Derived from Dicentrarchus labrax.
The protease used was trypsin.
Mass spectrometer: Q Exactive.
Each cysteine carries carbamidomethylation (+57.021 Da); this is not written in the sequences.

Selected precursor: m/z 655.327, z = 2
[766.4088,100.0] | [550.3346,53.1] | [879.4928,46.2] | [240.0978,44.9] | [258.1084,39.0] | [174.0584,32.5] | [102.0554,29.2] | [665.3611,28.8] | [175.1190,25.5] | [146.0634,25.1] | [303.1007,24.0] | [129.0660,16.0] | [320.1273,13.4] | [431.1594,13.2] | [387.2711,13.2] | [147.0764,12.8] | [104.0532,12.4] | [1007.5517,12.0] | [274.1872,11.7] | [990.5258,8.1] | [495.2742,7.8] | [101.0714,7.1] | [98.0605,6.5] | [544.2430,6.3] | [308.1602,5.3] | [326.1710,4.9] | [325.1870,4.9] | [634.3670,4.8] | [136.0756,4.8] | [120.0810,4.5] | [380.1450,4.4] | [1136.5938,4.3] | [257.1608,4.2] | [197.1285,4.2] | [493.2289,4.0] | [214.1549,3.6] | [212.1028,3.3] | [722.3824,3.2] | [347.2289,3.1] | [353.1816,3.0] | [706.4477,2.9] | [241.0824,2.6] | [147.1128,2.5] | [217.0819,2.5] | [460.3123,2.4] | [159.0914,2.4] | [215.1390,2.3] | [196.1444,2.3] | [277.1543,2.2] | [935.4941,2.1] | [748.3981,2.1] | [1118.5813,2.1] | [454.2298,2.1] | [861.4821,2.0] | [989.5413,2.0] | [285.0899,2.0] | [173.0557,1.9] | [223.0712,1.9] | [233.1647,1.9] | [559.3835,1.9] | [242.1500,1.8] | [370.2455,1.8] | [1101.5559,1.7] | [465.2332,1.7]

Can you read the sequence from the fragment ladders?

Neutral mass 1308.639 Da (precursor m/z 655.327, 2+).

The y ions, taken from the C-terminus, build up from water plus a proton (19.018):
y1 175.1190: +156.1012 = R
y2 274.1872: +99.0682 = V
y3 387.2711: +113.0839 = L/I
y4 550.3346: +163.0635 = Y
y5 665.3611: +115.0265 = D
y6 766.4088: +101.0477 = T
y7 879.4928: +113.0840 = L/I
y8 1007.5517: +128.0589 = Q
y9 1136.5938: +129.0421 = E
From the last y ion to the whole peptide (MH+): 173.05 = M with the terminal +42.01

Series: b; read from: N-terminus; start: a proton (1.007):
b1 174.0584: +173.0511 = M with the terminal +42.01
b2 303.1007: +129.0423 = E
b3 431.1594: +128.0587 = Q
b4 544.2430: +113.0836 = L/I

The matched sequence, [+42.0106]-MEQITDYLVR, has a theoretical mass of 1308.638 Da. The ladders do not distinguish L from I.

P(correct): 99%
Assigned peaks: 175.1190 y1 +R | 274.1872 y2 +V | 387.2711 y3 +L | 550.3346 y4 +Y | 665.3611 y5 +D | 766.4088 y6 +T | 879.4928 y7 +I | 1007.5517 y8 +Q | 1136.5938 y9 +E | 174.0584 b1 +[+42.0106]-M | 303.1007 b2 +E | 431.1594 b3 +Q | 544.2430 b4 +I | 257.1608 y2-NH3 | 370.2455 y3-NH3 | 748.3981 y6-H2O | 861.4821 y7-H2O | 989.5413 y8-H2O | 990.5258 y8-NH3 | 495.2742 y8-H2O^2 | 1118.5813 y9-H2O | 285.0899 b2-H2O | 146.0634 a1 | 197.1285 internal IT-H2O | 214.1549 internal QI-CO | 215.1390 internal IT | 217.0819 internal TD | 240.0978 internal EQ-H2O | 242.1500 internal QI | 258.1084 internal EQ | 277.1543 internal YL | 380.1450 internal TDY | 493.2289 internal ITDY | 101.0714 Imm-Q | 102.0554 Imm-E | 104.0532 Imm-M | 136.0756 Imm-Y